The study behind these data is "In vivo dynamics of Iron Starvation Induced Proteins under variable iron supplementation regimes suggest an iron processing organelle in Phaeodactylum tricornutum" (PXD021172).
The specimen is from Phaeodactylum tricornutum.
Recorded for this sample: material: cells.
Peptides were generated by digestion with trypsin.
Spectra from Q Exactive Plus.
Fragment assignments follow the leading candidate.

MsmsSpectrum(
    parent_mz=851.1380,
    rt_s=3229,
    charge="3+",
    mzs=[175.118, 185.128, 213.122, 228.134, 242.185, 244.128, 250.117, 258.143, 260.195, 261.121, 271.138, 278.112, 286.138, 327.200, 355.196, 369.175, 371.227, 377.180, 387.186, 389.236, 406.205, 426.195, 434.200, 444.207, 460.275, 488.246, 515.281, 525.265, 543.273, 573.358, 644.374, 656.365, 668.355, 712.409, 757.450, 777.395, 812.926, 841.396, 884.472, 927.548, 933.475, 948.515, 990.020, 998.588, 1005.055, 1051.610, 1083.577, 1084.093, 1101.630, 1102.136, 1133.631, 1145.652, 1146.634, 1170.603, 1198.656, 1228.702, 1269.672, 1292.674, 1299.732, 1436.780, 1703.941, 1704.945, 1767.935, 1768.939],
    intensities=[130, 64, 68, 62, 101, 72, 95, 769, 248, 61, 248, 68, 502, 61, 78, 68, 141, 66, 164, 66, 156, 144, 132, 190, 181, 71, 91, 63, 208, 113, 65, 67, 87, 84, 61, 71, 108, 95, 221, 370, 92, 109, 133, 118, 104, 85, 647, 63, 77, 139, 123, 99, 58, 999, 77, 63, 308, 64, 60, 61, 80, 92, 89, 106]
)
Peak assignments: 260.195 (y2), 389.236 (y3), 460.275 (y4), 573.358 (y5), 927.548 (y9), 998.588 (y10), 1145.652 (y11), 1292.674 (y12), 1767.935 (y17), 884.472 (y17^2), 948.515 (y18^2), 1005.055 (y19^2), 1133.631 (y22^2), 286.138 (b2), 387.186 (b3), 444.207 (b4), 543.273 (b5), 656.365 (b6), 1051.610 (b10), 812.926 (b15^2), 933.475 (b18^2), 990.020 (b19^2), 242.185 (y2-H2O), 371.227 (y3-H2O), 1299.732 (y13-CH4SO), 1436.780 (y14-CH4SO), 1703.941 (y17-CH4SO), 1101.630 (y22-CH4SO^2), 369.175 (b3-H2O), 426.195 (b4-H2O), 525.265 (b5-H2O), 258.143 (a2), 515.281 (a5), 185.128 (IA internal), 355.196 (PSGI internal), 1102.136 (y22-CH4SO^2 M+1), 1704.945 (y17-CH4SO M+1), 1768.939 (y17 M+1)
Call: [Carbamidomethyl]-VETGVIKPGIHAM[Oxidation]FAPSGIIAEIK
Match probability: 0.50
Not ruled out: VE[Carbamidomethyl]TGVIKPGIHAM[Oxidation]FAPSGIIAEIK (prob. 0.25)
Localization is not certain.